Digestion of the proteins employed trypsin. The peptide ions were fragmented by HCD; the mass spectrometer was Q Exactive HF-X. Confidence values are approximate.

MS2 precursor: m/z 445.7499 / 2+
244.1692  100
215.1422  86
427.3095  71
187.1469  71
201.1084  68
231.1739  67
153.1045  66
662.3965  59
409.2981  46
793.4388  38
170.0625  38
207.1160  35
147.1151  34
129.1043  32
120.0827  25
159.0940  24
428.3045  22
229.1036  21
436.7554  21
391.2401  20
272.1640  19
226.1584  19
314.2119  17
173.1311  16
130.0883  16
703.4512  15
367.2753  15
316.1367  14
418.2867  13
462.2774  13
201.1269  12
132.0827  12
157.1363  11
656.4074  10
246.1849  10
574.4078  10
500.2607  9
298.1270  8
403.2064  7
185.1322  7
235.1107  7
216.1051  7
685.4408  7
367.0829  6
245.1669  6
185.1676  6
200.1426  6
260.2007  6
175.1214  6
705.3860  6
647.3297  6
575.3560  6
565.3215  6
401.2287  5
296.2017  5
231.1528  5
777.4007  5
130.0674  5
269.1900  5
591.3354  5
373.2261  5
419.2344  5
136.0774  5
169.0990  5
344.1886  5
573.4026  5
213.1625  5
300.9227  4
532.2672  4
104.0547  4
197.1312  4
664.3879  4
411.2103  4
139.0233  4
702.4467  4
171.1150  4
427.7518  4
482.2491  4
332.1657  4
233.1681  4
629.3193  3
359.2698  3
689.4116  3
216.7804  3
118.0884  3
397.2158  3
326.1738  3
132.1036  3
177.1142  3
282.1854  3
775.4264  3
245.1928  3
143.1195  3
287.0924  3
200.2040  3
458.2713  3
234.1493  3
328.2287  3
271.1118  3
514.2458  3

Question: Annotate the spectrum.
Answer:
* 244.1692 = y2
* 201.1084 = a2
* 662.3965 = y6
* 793.4388 = y7
* 147.1151 = y1
* 129.1043 = y1-H2O
* 120.0827 = F immonium
* 229.1036 = b2
* 391.2401 = y3
* 272.1640 = SIA internal
* 226.1584 = y2-H2O
* 130.0883 = y1-NH3
* 316.1367 = b3
* 462.2774 = y4
* 500.2607 = b5
* 298.1270 = b3-H2O
* 403.2064 = MSIA internal
* 647.3297 = b6
* 373.2261 = y3-H2O
* 419.2344 = SIAF internal
* 104.0547 = M immonium
* 411.2103 = b4-H2O
* 482.2491 = b5-H2O
* 332.1657 = MSI internal
* 629.3193 = b6-H2O
* 775.4264 = y7-H2O

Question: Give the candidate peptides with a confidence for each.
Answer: PMSIAFPK
Posterior probability: 99%

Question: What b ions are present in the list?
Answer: b2, b3, b5 and b6.

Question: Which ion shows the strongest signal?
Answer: The identity of the m/z 244.1692 peak is y2: the last 2 residues (PK), charge 1+.

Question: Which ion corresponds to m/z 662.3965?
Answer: Identity of m/z 662.3965: y6 - the last 6 residues (SIAFPK), charge 1+.

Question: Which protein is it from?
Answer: ABC transporter substrate-binding protein (CNY62_03430, A0A291KJL6, Brochothrix thermosphacta), residues 223 to 230 (shared; other genes: 1).